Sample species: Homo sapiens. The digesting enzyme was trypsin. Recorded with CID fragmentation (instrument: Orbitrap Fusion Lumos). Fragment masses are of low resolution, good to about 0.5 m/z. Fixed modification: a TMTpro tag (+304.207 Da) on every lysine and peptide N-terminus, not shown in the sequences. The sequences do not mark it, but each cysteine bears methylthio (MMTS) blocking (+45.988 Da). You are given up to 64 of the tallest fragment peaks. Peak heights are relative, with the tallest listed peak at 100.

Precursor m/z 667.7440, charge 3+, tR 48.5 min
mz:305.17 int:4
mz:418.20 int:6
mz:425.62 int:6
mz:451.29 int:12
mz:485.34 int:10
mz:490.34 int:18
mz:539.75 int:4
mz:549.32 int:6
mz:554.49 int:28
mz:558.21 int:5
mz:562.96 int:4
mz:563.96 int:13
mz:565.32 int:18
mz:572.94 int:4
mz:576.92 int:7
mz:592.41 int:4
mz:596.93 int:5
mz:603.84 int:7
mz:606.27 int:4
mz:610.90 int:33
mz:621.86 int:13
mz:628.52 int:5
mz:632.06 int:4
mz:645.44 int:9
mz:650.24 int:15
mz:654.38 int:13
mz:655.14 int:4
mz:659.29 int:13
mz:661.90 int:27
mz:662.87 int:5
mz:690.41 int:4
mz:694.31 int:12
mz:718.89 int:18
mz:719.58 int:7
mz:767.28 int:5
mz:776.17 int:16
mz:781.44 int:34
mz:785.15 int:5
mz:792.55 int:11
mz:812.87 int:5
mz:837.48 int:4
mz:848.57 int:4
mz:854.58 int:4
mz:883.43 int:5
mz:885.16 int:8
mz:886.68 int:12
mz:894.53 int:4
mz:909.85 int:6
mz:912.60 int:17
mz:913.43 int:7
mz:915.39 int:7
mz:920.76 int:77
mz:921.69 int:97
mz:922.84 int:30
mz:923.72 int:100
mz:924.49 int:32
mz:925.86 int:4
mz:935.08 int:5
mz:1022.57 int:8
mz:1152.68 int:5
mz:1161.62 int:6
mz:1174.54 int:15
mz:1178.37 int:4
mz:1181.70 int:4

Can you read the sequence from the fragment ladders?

The precursor m/z of 667.7440 at charge 3+ translates to a neutral mass of 2000.210 Da.

Stepping through the y ions from the C-terminus, beginning from water plus a proton (19.018):
y1 451.29: +432.27 = K(+304.21)
y2 565.32: +114.03 = N
y3 694.31: +128.99 = E
y4 781.44: +87.13 = S
y5 894.53: +113.09 = L/I
y6 1022.57: +128.04 = Q
Delta mass, final y ion to intact peptide (MH+): 978.65 = a gap, left open

What the steps support is [978.65 Da]QLSENK; they leave the rest open. Read L as L or I.

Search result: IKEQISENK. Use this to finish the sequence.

978.65: [TMTpro]-IK[TMTpro]E, 978.636 by calculation
Whole peptide: calculated 2000.209 Da, measured 2000.210.

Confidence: very strong, 99%
Peaks accounted for: y1+ at 451.29, y2+ at 565.32, y3+ at 694.31, y4+ at 781.44, y5+ at 894.53, y6+ at 1022.57, y8++ at 792.55, b1+ at 418.20, b3++ at 490.34, b4++ at 554.49, b5++ at 610.90, b6++ at 654.38, b7++ at 718.89, b8++ at 776.17, b6-H2O++ at 645.44, parent-H2O+++ at 661.90